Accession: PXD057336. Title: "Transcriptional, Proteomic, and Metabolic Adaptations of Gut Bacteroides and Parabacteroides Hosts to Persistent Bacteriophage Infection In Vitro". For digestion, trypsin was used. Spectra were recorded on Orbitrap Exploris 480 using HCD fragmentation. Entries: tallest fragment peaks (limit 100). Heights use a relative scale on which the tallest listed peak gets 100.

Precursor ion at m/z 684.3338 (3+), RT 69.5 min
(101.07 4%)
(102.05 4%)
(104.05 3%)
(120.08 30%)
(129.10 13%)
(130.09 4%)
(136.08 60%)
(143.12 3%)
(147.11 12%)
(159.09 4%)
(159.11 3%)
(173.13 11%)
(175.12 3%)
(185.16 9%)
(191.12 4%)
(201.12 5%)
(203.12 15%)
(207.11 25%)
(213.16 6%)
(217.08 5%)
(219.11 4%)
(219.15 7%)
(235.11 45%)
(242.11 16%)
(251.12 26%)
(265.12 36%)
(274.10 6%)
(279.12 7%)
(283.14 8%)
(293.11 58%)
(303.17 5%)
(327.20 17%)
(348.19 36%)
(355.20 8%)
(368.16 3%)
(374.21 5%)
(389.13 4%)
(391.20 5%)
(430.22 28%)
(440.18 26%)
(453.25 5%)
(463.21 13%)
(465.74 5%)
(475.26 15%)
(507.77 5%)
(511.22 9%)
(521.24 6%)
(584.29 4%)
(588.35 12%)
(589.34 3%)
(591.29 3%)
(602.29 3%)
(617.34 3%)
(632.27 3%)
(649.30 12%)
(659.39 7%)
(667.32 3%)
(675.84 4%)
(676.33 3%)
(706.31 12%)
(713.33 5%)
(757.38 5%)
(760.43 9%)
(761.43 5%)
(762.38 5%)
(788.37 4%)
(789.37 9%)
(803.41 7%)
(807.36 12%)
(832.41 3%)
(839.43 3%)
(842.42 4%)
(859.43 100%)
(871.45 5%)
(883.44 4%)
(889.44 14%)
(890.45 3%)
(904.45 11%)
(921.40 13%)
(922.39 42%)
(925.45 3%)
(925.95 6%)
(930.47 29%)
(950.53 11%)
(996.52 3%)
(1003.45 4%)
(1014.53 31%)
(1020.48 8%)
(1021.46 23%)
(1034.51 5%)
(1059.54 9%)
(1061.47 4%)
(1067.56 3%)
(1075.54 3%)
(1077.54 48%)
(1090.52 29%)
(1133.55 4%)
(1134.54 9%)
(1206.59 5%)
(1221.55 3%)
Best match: KDFPGGWTGDTETALTAAGR (fairly confident)
Theoretical neutral mass: 2049.9756 Da; Backbone bonds with an ion: 13 of 19; Precursor neutral mass: 2049.980 Da
Assigned peaks: 102.05 imm E, 120.08 imm F, 159.09 imm W, 175.12 y1, 303.17 y3, 374.21 y4, 391.20 b3, 475.26 y5, 584.29 b6-H2O, 588.35 y6, 602.29 b6, 659.39 y7, 760.43 y8, 788.37 b7, 871.45 y9-H2O, 889.44 b8, 904.45 y18 2+, 1061.47 b10
Further peaks fit a co-eluting peptide: YEFAPIQNMEK (2+), giving 147.11 y1, 293.11 b2, 440.18 b3, 511.22 b4, 521.24 y4, 649.30 y5, 762.38 y6, 859.43 y7, 930.47 y8, 1077.54 y9